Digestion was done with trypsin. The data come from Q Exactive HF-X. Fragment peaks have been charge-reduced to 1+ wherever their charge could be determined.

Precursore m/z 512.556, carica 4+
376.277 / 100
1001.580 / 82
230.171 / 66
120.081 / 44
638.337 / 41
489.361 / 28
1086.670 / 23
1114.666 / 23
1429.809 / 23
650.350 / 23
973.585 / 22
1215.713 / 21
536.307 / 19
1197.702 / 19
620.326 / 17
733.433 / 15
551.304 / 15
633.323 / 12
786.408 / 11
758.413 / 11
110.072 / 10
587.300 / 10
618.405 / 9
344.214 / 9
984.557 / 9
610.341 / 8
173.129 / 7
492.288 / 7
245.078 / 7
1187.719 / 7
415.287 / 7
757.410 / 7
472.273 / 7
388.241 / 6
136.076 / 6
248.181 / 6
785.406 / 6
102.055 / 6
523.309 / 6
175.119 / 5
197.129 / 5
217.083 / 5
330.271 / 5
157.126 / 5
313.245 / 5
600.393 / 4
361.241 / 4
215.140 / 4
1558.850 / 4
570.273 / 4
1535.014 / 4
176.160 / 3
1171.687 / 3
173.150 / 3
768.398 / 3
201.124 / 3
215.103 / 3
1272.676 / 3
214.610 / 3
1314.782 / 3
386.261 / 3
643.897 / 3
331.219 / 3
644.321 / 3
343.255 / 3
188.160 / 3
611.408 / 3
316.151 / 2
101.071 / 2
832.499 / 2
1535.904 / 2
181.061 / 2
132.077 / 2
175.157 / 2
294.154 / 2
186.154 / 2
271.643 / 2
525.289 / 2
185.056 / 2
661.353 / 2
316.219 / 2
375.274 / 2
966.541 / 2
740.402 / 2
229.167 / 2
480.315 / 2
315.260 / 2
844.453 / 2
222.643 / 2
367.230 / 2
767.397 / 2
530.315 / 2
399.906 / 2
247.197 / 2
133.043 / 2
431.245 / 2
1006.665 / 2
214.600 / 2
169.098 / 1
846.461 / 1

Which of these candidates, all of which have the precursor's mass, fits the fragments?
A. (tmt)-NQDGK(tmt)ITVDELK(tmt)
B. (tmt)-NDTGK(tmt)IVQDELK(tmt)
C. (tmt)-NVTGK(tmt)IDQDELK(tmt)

A, (tmt)-NQDGK(tmt)ITVDELK(tmt).

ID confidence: confident, 99%
Peak identities:
m/z 376.277: y1
m/z 1001.580: b5
m/z 230.171: whole tag
m/z 489.361: y2
m/z 1086.670: a6
m/z 1114.666: b6
m/z 1429.809: b9
m/z 973.585: a5
m/z 1215.713: b7
m/z 1197.702: b7-H2O
m/z 733.433: y4
m/z 587.300: b3
m/z 618.405: y3
m/z 344.214: b1
m/z 984.557: b5-NH3
m/z 173.129: TV-CO internal
m/z 492.288: b5-H2O(2+)
m/z 245.078: DE internal
m/z 1187.719: a7
m/z 415.287: GK(tmt) internal
m/z 472.273: b2
m/z 102.055: imm. E
m/z 197.129: IT-H2O internal
m/z 217.083: DE-CO internal
m/z 600.393: y3-H2O
m/z 215.140: IT internal
m/z 1558.850: b10
m/z 570.273: b3-NH3
m/z 201.124: TV internal
m/z 215.103: VD internal
m/z 1314.782: b8
m/z 644.321: b4
m/z 316.151: TVD internal
m/z 101.071: imm. Q
m/z 832.499: y5
m/z 316.219: a1
m/z 530.315: DGK(tmt) internal